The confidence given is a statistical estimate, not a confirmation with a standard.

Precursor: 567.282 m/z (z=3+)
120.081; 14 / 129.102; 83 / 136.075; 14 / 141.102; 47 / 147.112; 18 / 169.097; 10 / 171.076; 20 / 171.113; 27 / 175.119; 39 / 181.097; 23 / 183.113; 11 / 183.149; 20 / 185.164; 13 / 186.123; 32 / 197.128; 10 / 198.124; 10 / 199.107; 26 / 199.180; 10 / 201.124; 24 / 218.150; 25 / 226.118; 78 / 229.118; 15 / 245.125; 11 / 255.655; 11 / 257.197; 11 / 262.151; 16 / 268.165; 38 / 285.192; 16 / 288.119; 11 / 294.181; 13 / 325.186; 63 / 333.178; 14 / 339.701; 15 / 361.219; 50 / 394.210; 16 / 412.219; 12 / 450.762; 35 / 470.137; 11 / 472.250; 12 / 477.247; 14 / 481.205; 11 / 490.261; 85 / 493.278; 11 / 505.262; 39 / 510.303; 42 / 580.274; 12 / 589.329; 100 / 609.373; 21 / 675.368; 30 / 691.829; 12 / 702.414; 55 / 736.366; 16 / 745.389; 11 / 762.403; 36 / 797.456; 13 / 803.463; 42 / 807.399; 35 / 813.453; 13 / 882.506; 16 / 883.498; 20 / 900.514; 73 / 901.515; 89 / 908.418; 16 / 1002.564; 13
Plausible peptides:
#1 IDDHVGVAMSGITADAK (high)
PTMs: none | Elemental formula: C71H118N20O26S | Protein's organism: Toxoplasma gondii | Residues the ladder does not order: I1-D2, D3-H4, G6-V7, G11-I12, T13-A14
Fragment assignments: 129.102 -> y1-H2O, 505.262 -> y5, 762.403 -> y8, 807.399 -> b8, 675.368 -> y7, 218.150 -> y2, 201.124 -> a2, 147.112 -> y1, 736.366 -> b7, 229.118 -> b2, 333.178 -> y3, 580.274 -> b5, 481.205 -> b4

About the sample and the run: Material from Toxoplasma gondii GT1 was analysed. Protease for the digest: trypsin. The mass spectrometer used for acquisition was Q Exactive Plus.